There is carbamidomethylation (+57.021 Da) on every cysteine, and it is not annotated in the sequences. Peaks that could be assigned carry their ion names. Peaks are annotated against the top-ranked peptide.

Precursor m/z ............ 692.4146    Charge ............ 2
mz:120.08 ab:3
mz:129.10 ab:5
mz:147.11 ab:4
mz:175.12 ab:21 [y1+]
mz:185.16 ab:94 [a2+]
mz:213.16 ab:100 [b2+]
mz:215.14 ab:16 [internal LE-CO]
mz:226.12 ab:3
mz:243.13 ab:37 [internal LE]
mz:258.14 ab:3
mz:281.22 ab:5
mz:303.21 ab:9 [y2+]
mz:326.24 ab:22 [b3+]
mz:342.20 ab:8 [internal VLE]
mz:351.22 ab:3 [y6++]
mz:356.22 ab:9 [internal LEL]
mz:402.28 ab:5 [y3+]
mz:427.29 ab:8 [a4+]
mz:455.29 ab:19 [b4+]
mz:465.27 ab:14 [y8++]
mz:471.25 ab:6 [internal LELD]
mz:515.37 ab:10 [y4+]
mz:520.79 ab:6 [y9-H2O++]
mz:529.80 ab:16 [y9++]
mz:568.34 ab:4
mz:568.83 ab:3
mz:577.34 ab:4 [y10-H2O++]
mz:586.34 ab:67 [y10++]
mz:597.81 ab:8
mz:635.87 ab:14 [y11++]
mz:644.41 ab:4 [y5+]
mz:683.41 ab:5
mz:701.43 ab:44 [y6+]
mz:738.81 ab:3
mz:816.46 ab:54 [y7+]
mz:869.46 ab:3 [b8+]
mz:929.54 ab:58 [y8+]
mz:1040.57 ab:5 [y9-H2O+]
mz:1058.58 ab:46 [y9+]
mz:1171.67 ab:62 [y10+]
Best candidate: LVLELDGELVKR
Est. probability: 99%
PTMs: none | Formula: C62H110N16O19 | Precursor mass error: +1.0 ppm | Intensity explained: 95% | Bonds covered: 11 of 11 | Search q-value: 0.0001 | Protein match: Complex I-49kD (PSYICH_LOCUS192, A0A9P0CHT5) | Location: 99-110 | Taxon: Psylliodes chrysocephalus | Precursor neutral mass: 1382.815 Da

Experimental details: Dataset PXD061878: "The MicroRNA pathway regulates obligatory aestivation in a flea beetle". Sample source (organism): Psylliodes chrysocephalus. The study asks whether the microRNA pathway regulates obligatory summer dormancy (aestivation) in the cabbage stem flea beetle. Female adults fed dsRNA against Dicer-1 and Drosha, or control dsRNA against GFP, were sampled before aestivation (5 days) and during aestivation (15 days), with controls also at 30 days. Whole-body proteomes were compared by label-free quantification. The protein sample was treated with trypsin for digestion. Spectra were acquired by HCD fragmentation; the instrument was Q Exactive.